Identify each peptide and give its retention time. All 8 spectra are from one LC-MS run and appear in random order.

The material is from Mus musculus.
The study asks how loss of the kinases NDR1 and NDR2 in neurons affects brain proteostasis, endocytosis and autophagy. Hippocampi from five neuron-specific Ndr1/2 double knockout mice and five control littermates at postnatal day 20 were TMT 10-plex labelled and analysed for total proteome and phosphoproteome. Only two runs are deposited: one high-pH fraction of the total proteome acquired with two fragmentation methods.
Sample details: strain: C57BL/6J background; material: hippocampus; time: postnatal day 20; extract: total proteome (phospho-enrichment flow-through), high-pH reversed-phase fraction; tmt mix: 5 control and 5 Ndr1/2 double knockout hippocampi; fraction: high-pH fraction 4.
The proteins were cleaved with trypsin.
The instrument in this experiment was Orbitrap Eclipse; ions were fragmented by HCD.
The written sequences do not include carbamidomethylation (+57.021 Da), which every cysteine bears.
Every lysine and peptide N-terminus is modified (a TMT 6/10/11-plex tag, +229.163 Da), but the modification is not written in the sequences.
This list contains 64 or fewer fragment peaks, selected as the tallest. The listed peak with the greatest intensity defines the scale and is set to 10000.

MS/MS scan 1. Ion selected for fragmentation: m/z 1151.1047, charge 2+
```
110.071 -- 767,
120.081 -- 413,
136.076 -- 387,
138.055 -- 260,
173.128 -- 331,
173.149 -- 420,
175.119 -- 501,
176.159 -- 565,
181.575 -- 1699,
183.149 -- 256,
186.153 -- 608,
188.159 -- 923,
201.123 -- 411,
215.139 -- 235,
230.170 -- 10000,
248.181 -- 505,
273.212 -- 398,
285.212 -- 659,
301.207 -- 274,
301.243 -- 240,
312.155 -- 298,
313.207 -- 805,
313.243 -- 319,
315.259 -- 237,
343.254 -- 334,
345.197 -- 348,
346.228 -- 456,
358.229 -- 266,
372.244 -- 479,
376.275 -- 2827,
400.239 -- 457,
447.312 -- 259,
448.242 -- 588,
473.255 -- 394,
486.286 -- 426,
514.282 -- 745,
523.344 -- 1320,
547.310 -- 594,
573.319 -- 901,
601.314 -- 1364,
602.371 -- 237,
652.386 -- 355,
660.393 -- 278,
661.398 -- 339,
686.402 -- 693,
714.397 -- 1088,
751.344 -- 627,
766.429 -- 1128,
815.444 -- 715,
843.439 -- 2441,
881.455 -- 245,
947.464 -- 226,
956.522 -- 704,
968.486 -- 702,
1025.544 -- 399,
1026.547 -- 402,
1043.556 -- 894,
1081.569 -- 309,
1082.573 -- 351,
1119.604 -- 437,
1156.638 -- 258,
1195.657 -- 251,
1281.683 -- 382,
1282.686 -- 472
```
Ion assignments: y1 376.275, y2 523.344, y3 652.386, y4 766.429, y5 881.455, y6 968.486, y7 1081.569, y9 1281.683, b2-CH4SO 400.239, b3-CH4SO 514.282, b4-CH4SO 601.314, b5-CH4SO 714.397, b6-CH4SO 843.439, b7-CH4SO 956.522, b8-CH4SO 1043.556, b9-CH4SO 1156.638, imm. F 120.081, whole tag 230.170, y7 isotope 1082.573, y9 isotope 1282.686
Potential peptides:
1. M[+15.9949]SNSLEISLISDNEFK, 99%
Elution time: 123.0 minutes

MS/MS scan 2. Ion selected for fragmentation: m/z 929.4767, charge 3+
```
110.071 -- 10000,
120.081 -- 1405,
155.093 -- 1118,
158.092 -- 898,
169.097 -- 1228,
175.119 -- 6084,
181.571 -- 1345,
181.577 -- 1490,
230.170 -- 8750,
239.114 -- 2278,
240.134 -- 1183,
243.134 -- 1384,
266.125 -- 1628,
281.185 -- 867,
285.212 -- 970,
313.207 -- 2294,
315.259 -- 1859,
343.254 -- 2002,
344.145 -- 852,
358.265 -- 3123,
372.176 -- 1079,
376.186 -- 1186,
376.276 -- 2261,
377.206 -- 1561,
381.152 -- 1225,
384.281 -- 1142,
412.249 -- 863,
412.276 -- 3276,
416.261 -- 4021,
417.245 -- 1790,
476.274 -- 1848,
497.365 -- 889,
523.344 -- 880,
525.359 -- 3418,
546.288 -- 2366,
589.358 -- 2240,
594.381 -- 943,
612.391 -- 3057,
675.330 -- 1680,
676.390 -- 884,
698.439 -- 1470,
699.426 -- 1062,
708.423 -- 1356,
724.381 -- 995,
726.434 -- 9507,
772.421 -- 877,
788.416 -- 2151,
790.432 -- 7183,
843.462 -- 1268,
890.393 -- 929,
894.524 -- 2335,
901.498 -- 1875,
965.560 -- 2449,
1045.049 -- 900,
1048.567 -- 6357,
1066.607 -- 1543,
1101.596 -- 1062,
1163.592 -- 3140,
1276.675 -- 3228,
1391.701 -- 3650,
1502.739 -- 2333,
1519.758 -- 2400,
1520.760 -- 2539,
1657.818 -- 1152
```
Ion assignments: y1 175.119, y3 417.245, y4 546.288, y5 675.330, y6 788.416, y7 901.498, y8 1048.567, y9 1163.592, y10 1276.675, y11 1391.701, y12 1519.758, b1 377.206, b2 476.274, b3 589.358, b4 676.390, b5 790.432, y1-NH3 158.092, y12-NH3 1502.739, b2-CH4SO 412.276, b3-CH4SO 525.359, b4-CH4SO 612.391, b5-CH4SO 726.434, b5-H2O 772.421, b7-CH4SO 894.524, b8-CH4SO 965.560, b9-CH4SO 1066.607, internal PA 169.097, internal TH 239.114, internal PAA 240.134, internal IE 243.134, internal HQ 266.125, internal DID 344.145, internal IEE 372.176, internal IDF 376.186, internal HQD 381.152, imm. H 110.071, imm. F 120.081, whole tag 230.170, y12 isotope 1520.760
Potential peptides:
1. M[+15.9949]VISNPAATHQDIDFLIEEIER, 99%
Elution time: 143.1 minutes

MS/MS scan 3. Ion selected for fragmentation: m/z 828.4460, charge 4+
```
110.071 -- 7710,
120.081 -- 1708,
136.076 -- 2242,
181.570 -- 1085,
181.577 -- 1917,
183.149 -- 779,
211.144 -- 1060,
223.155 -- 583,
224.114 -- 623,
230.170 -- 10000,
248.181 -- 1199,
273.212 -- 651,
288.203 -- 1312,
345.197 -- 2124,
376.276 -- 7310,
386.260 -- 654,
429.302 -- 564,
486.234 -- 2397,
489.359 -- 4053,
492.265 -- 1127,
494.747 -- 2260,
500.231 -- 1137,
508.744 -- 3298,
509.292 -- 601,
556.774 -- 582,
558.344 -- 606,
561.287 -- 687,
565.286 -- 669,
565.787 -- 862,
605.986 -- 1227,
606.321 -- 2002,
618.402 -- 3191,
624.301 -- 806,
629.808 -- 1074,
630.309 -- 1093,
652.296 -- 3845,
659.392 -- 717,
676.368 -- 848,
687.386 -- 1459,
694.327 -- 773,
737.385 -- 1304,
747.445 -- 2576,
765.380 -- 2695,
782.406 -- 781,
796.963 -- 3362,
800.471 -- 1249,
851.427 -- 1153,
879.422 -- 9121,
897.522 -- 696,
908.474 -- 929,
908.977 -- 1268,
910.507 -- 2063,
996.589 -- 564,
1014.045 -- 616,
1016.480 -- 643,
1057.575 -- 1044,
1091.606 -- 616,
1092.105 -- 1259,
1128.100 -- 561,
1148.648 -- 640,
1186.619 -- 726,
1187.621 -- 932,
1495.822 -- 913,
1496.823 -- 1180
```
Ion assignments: y1 376.276, y2 489.359, y3 618.402, y4 747.445, y5 910.507, y6 1057.575, y7 1186.619, y10 1495.822, y14++ 1091.606, b1 345.197, b2 492.265, b3 652.296, b4 765.380, b5 879.422, b6 1016.480, b6++ 508.744, b7++ 565.286, b8++ 629.808, b9++ 694.327, b11++ 908.474, b11+++ 605.986, b6-NH3++ 500.231, b7-NH3++ 556.774, a3 624.301, a4 737.385, a5 851.427, internal PL-CO 183.149, internal PL 211.144, internal AK 429.302, internal EAK 558.344, internal EEAK 687.386, imm. H 110.071, imm. F 120.081, imm. Y 136.076, whole tag 230.170, b7++ isotope 565.787, b11+++ isotope 606.321, b8++ isotope 630.309, b11++ isotope 908.977, y14++ isotope 1092.105, y7 isotope 1187.621, y10 isotope 1496.823
Potential peptides:
1. DFCLNHLEEAKPLVEFYEEIK, 99%
Elution time: 145.7 minutes

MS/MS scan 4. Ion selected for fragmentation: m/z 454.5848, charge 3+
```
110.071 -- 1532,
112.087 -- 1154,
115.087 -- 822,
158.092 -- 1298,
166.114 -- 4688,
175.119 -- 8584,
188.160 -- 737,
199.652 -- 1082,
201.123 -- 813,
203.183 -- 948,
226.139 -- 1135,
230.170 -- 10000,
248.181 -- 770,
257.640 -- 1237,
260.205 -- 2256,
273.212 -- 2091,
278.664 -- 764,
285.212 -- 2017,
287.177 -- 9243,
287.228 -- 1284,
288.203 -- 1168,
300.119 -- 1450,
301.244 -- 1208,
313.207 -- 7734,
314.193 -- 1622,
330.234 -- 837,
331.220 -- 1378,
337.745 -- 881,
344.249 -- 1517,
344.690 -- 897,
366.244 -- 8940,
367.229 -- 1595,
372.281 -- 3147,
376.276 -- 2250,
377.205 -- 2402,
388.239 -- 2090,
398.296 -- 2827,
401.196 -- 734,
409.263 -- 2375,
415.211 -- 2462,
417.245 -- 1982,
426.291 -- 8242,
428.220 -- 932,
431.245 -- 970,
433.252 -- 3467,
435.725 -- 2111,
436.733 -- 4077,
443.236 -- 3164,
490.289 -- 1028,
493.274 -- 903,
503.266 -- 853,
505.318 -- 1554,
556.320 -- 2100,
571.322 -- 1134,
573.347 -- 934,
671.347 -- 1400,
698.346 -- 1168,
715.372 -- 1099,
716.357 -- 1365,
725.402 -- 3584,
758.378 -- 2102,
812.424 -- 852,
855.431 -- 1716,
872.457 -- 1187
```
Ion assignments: y1 175.119, y2 331.220, y2++ 166.114, y4 573.347, y4++ 287.177, y5++ 344.690, y7 872.457, y7++ 436.733, y8++ 493.274, b1 377.205, b2 490.289, y1-NH3 158.092, y2-H2O 313.207, y2-NH3 314.193, y3-NH3 443.236, y4-NH3 556.320, y4-NH3++ 278.664, y5-NH3 671.347, y6-NH3 758.378, y7-NH3 855.431, y7-NH3++ 428.220, b2-CH4SO 426.291, b5-CH4SO 725.402, precursor-CH4SO+++ 433.252, internal PSD 300.119, internal PSDLER 698.346, imm. R-NH3 112.087, whole tag 230.170
Potential peptides:
1. M[+15.9949]IPSDLERR, 99%
Elution time: 41.8 minutes

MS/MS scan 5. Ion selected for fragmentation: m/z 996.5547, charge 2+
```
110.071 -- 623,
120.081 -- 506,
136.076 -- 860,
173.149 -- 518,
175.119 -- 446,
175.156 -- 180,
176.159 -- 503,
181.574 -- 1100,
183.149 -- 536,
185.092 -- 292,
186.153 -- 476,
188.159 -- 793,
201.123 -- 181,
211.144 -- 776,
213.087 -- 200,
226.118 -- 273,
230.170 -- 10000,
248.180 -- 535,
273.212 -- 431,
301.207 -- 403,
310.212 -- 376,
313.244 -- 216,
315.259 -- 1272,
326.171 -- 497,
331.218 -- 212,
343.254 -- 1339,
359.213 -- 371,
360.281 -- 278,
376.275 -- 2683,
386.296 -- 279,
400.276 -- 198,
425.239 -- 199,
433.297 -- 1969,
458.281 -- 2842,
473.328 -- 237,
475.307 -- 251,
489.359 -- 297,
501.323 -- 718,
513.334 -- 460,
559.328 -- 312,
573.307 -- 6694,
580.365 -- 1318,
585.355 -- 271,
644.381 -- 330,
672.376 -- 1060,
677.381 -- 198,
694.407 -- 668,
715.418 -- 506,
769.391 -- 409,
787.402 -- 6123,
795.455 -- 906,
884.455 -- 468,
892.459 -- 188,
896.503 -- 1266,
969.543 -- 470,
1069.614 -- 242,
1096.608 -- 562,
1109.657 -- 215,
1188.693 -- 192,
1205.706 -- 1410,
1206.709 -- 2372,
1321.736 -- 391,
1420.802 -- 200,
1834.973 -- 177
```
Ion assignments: y1 376.275, y2 433.297, y3 580.365, y4 694.407, y5 795.455, y6 896.503, y9 1205.706, b1 343.254, b2 458.281, b3 573.307, b4 672.376, b5 787.402, b6 884.455, b8 1096.608, y4-NH3 677.381, b5-H2O 769.391, a1 315.259, a4 644.381, internal PL-CO 183.149, internal DP-CO 185.092, internal VT 201.123, internal PL 211.144, internal DP 213.087, internal PLV 310.212, internal DPL 326.171, internal VDPL 425.239, imm. F 120.081, whole tag 230.170
Potential peptides:
1. LDDVDPLVTTNFGK, 99%
Elution time: 127.6 minutes

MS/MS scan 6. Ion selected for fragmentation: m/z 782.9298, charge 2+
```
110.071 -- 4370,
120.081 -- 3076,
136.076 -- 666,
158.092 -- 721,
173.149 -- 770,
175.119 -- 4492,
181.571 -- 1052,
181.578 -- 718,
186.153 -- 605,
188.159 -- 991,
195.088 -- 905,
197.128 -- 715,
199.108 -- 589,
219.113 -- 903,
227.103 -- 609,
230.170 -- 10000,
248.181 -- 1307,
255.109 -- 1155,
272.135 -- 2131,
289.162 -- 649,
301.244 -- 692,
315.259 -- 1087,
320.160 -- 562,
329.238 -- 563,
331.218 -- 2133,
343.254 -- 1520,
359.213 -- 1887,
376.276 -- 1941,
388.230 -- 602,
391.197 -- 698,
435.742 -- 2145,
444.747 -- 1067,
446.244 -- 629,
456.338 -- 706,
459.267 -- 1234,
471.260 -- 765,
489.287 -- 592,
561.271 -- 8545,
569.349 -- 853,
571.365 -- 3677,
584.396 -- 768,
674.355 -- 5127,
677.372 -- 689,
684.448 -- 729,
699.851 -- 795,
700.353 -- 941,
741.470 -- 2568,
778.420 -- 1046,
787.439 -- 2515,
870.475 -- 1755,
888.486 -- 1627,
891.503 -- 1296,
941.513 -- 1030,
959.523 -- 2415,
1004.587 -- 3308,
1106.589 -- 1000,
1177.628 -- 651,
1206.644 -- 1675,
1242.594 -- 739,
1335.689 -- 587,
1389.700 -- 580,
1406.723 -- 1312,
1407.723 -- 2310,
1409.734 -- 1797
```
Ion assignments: y1 175.119, y2 289.162, y3 388.230, y4 459.267, y6 677.372, y7 778.420, y8 891.503, y9 1004.587, y11 1206.644, b1 359.213, b2 446.244, b3 561.271, b4 674.355, b5 787.439, b6 888.486, b7 959.523, b8 1106.589, b9 1177.628, y1-NH3 158.092, y2-NH3 272.135, b6-H2O 870.475, b7-H2O 941.513, a1 331.218, internal AF 219.113, internal TAF 320.160, internal TAFA 391.197, imm. F 120.081, whole tag 230.170
Potential peptides:
1. ESDIITAFAVNR, 99%
Elution time: 108.9 minutes

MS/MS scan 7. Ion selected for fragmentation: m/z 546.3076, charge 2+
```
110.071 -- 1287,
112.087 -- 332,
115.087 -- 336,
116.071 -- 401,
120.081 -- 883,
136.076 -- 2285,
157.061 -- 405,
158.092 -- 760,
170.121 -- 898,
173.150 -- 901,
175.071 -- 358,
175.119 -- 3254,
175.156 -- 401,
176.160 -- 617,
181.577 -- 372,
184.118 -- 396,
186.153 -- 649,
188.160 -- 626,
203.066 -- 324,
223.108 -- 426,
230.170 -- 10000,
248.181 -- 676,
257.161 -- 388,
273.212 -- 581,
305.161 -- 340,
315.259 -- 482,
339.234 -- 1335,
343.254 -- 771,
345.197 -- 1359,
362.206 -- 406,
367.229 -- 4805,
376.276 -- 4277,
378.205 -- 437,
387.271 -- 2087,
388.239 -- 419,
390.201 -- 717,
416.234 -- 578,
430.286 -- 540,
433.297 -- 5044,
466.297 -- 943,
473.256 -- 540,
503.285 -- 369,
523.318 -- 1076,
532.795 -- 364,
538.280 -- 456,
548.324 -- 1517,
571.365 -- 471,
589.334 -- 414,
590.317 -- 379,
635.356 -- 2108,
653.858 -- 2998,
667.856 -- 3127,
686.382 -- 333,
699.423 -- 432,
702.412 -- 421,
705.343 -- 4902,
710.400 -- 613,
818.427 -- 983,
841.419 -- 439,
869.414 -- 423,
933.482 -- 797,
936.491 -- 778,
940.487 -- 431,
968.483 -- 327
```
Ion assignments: y1 175.119, y3 387.271, y5 589.334, y6 702.412, b1 390.201, b2 503.285, b3 590.317, b4 705.343, b5 818.427, y1-NH3 158.092, y2-NH3 257.161, a1 362.206, imm. R-NH3 112.087, whole tag 230.170
Potential peptides:
1. CLSDIVR, 99%
Another precursor seems to contribute: HVGYSYRLEIVSDGK (4+), giving y1 376.276, y2 433.297, b2 466.297, b3 523.318, y3 548.324, y4 635.356, b4 686.382
Elution time: 69.4 minutes

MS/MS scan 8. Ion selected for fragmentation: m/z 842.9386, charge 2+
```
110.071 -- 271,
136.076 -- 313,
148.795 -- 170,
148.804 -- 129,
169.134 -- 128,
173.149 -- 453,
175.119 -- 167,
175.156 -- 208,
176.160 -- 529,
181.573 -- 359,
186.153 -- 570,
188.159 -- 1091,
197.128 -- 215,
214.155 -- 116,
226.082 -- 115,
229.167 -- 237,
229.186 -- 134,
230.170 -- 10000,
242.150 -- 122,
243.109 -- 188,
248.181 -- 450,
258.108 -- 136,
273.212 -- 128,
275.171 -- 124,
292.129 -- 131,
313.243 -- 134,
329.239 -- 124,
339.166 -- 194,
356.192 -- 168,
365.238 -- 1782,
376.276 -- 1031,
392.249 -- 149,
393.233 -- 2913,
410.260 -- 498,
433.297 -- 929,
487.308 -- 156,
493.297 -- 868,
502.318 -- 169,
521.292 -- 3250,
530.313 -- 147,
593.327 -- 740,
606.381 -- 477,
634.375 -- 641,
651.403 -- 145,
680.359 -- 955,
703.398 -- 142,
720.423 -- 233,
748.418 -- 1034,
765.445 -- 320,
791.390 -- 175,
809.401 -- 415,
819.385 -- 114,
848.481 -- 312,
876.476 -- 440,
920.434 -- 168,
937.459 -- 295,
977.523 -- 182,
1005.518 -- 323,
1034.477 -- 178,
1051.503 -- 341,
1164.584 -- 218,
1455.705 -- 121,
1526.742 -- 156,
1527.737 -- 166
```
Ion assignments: y1 376.276, y2 433.297, y3 593.327, y4 680.359, y5 809.401, y6 937.459, y7 1051.503, y8 1164.584, b1 393.233, b2 521.292, b3 634.375, b4 748.418, b5 876.476, b6 1005.518, y5-H2O 791.390, y6-NH3 920.434, y7-NH3 1034.477, a1 365.238, a2 493.297, a3 606.381, a4 720.423, a5 848.481, a6 977.523, internal QL-CO 214.155, internal QL 242.150, internal NQ 243.109, internal QE 258.108, internal QLN 356.192, imm. Y 136.076, whole tag 230.170
Potential peptides:
1. YQLNQESCGK, 99%
Elution time: 49.2 minutes